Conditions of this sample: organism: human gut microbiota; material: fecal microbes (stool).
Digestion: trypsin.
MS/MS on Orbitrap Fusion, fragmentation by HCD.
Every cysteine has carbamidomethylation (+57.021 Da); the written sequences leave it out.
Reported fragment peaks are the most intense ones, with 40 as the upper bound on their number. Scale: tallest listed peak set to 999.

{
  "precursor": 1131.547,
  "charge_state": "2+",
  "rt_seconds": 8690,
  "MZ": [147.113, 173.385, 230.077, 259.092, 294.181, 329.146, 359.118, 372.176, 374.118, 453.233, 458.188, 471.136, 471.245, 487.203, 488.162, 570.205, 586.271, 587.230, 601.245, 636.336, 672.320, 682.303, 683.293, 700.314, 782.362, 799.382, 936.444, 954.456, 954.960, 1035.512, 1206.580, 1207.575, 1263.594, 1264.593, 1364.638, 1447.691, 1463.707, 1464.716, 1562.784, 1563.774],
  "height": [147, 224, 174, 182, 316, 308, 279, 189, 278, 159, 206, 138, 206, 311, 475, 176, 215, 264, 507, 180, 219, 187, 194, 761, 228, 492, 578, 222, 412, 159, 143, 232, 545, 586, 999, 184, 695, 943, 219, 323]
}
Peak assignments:
147.113,y(1)
294.181,y(2)
636.336,y(5)
936.444,y(8)
1035.512,y(9)
1206.580,y(11)
1263.594,y(12)
1364.638,y(13)
1463.707,y(14)
1562.784,y(15)
329.146,b(3)
458.188,b(4)
587.230,b(5)
700.314,b(6)
799.382,b(7)
570.205,b(5)-NH3
682.303,b(6)-H2O
683.293,b(6)-NH3
782.362,b(7)-NH3
672.320,a(6)
230.077,int ND
259.092,int EE
359.118,int NDE
372.176,int EEL
374.118,int DEE
471.245,int EELV
487.203,int DEEL
488.162,int NDEE
1264.593,y(12)+i
1464.716,y(14)+i
1563.774,y(15)+i
Best candidate: VNDEELVVTGGNVGNENDIFK
ID confidence: 99%
Alternatives: none
PTMs: none
Molecular formula: C96H152N26O37
Calculated monoisotopic mass: 2261.0812 Da
Share of listed intensity explained: 83%
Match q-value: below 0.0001
Measured neutral mass: 2261.079 Da